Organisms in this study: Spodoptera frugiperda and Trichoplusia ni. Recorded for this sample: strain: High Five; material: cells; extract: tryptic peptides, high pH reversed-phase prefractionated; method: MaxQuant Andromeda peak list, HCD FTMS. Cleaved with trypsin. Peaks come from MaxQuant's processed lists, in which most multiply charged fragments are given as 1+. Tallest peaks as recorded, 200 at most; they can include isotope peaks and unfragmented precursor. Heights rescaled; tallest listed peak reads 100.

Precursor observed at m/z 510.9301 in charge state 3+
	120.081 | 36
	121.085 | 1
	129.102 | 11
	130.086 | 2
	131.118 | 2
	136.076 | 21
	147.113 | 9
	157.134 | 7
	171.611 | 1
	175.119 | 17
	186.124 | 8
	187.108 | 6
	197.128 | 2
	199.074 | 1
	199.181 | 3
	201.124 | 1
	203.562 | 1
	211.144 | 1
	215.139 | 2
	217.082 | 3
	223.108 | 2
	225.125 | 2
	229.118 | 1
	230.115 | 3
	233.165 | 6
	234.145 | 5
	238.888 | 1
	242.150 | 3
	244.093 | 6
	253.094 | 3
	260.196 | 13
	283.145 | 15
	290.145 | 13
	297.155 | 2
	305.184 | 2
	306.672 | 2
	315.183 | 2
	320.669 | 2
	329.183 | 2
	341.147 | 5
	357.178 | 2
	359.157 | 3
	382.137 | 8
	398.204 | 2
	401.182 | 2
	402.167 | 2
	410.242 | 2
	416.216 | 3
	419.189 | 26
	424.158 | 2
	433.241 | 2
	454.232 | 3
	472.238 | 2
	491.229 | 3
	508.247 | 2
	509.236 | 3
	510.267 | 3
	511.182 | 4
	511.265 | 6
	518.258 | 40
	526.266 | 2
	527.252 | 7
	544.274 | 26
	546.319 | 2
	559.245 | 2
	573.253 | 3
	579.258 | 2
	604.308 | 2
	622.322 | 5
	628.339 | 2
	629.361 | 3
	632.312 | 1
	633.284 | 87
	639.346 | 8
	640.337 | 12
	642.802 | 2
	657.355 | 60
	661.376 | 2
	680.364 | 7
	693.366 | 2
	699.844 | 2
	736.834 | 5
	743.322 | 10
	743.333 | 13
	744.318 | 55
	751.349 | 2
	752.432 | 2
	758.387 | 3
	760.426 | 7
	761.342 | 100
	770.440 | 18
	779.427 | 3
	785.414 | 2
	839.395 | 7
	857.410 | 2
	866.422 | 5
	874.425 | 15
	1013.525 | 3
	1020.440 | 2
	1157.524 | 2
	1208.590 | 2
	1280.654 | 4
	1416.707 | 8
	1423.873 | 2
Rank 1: GKETQLLQDVEDR, probability 99%
PTMs: none; Chemical formula: C63H107N19O25; Theoretical neutral mass: 1529.7686 Da; Precursor mass error: -0.1 ppm; Share of listed intensity explained: 64%; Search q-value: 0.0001; Order not shown by the fragments: G1-K2, E3-T4
Fragment assignments: 175.12 (y1); 290.15 (y2); 419.19 (y3); 518.26 (y4); 633.28 (y5); 761.34 (y6); 874.43 (y7); 186.12 (b2); 416.22 (b4); 544.27 (b5); 657.36 (b6); 329.18 (b6++); 770.44 (b7); 1013.53 (b9); 401.18 (y3-H2O); 743.33 (y6-H2O); 744.32 (y6-NH3); 297.16 (b3-H2O); 398.20 (b4-H2O); 526.27 (b5-H2O); 639.35 (b6-H2O); 640.34 (b6-NH3); 320.67 (b6-NH3++); 752.43 (b7-H2O); 629.36 (a6); 201.12 (int VE-CO); 229.12 (int VE); 230.12 (int TQ); 242.15 (int QL); 244.09 (int QD); 341.15 (int ETQ-H2O); 357.18 (int LQD); 359.16 (int ETQ); 472.24 (int ETQL)